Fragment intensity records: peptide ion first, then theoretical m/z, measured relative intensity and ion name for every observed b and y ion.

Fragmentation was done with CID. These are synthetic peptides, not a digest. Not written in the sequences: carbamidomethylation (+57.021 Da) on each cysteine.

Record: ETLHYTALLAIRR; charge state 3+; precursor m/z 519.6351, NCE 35
(175.119 | 122) <y1+>; (231.098 | 40) <b2+>; (241.124 | 8) <b4++>; (258.174 | 20) <y4++>; (314.716 | 35) <y5++>; (331.220 | 25) <y2+>; (344.182 | 5) <b3+>; (371.258 | 41) <y6++>; (373.179 | 24) <b6++>; (406.777 | 91) <y7++>;
(408.698 | 26) <b7++>; (444.304 | 50) <y3+>; (457.301 | 329) <y8++>; (465.240 | 40) <b8++>; (481.241 | 83) <b4+>; (538.832 | 1000) <y9++>; (557.301 | 7) <b10++>; (607.362 | 904) <y10++>; (628.425 | 37) <y5+>; (644.304 | 24) <b5+>;
(663.904 | 573) <y11++>; (691.893 | 122) <b12++>; (714.428 | 89) <y12++>; (741.509 | 21) <y6+>; (745.352 | 17) <b6+>; (812.547 | 6) <y7+>; (816.389 | 5) <b7+>; (913.594 | 17) <y8+>; (929.473 | 30) <b8+>; (1042.557 | 6) <b9+>;
(1113.594 | 1) <b10+>

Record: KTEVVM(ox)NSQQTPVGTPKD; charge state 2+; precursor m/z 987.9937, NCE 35
(359.193 | 388) <y3+>; (458.261 | 105) <b4+>; (460.240 | 113) <y4+>; (517.253 | 239) <b9++>; (517.262 | 239) <y5+>; (557.329 | 211) <b5+>; (579.293 | 9) <y11++>; (581.282 | 41) <b10++>; (616.330 | 29) <y6+>; (636.315 | 27) <y12++>;
(680.332 | 26) <b12++>; (704.365 | 133) <b6+>; (709.833 | 41) <y13++>; (713.383 | 1000) <y7+>; (729.867 | 16) <b13++>; (759.367 | 41) <y14++>; (808.901 | 40) <y15++>; (814.430 | 355) <y8+>; (818.408 | 215) <b7+>; (873.422 | 178) <y16++>;
(905.440 | 111) <b8+>; (921.475 | 229) <b17++>; (942.489 | 176) <y9+>

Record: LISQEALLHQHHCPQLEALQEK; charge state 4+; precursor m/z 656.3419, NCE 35
(227.175 | 390) <b2+>; (259.153 | 6) <y4++>; (276.155 | 28) <y2+>; (314.207 | 62) <b3+>; (359.193 | 35) <y6++>; (404.214 | 22) <y3+>; (424.235 | 4) <b11+++>; (442.266 | 44) <b4+>; (469.921 | 5) <b12+++>; (497.245 | 36) <y12+++>;
(517.298 | 176) <y4+>; (523.265 | 28) <b13+++>; (528.290 | 393) <y9++>; (555.616 | 22) <b14+++>; (567.319 | 59) <b10++>; (571.309 | 55) <b5+>; (585.618 | 66) <y14+++>; (588.335 | 221) <y5+>; (598.302 | 446) <b15+++>; (608.306 | 74) <y10++>;
(635.849 | 176) <b11++>; (635.997 | 176) <b16+++>; (676.835 | 59) <y11++>; (679.011 | 180) <b17+++>; (702.690 | 146) <b18+++>; (704.378 | 33) <b12++>; (717.378 | 213) <y6+>; (745.364 | 24) <y12++>; (770.387 | 563) <y19+++>; (784.394 | 358) <b13++>;
(809.394 | 82) <y13++>; (830.462 | 282) <y7+>; (832.920 | 9) <b14++>; (837.092 | 1000) <y21+++>; (868.514 | 22) <b8+>; (877.923 | 96) <y14++>; (896.949 | 102) <b15++>; (934.465 | 25) <y15++>; (953.491 | 125) <b16++>; (1026.526 | 60) <y17++>;
(1053.531 | 18) <b18++>; (1055.573 | 157) <y9+>; (1110.073 | 16) <b19++>; (1174.102 | 7) <b20++>; (1215.604 | 8) <y10+>; (1238.624 | 8) <b21++>